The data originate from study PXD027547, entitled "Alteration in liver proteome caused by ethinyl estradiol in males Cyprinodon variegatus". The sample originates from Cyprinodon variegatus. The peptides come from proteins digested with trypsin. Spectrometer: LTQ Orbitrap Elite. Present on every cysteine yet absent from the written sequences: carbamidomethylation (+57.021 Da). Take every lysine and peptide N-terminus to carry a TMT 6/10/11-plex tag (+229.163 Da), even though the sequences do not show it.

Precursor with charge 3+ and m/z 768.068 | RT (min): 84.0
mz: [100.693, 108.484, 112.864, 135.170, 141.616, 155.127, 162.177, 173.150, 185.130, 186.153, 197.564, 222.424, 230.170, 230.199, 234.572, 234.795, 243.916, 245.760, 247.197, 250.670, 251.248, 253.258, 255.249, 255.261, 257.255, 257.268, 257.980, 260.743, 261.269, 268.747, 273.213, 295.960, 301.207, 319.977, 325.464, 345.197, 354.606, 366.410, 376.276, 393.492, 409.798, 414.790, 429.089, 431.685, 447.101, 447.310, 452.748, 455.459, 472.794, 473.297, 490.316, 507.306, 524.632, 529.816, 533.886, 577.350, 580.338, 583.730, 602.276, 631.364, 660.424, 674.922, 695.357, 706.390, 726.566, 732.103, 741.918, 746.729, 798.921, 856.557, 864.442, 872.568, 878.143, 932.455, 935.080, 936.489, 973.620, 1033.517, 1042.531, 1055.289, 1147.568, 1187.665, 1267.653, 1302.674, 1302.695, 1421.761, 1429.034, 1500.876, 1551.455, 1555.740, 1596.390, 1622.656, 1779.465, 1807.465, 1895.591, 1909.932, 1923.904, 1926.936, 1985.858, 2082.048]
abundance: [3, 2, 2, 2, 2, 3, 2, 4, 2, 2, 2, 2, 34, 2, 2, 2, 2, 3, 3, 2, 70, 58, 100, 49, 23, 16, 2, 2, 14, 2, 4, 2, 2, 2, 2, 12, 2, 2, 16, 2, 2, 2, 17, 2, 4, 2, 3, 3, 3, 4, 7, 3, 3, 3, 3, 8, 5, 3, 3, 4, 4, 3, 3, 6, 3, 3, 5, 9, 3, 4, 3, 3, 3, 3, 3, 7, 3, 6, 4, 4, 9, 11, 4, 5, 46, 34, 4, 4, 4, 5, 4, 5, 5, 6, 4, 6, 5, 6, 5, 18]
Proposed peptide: DLKENEDFM[+15.9949]ESNK
Match probability: 0.90
Runners-up: n/a
PTMs: oxidation on M9
Calculated monoisotopic mass: 2301.1767 Da
From protein: ferroxidase (A0A3Q2CWC1)
Protein positions: 248-260
Order not shown by the fragments: L2-E4, F8-M9
Peak assignments:
376.276  y1+
490.316  y2+
577.350  y3+
706.390  y4+
345.197  b1+
472.794  b4++
529.816  b5++
1187.665  b6+
1302.695  b7+
473.297  y2-NH3+
746.729  precursor-CH4SO+++
230.170  cleaved tag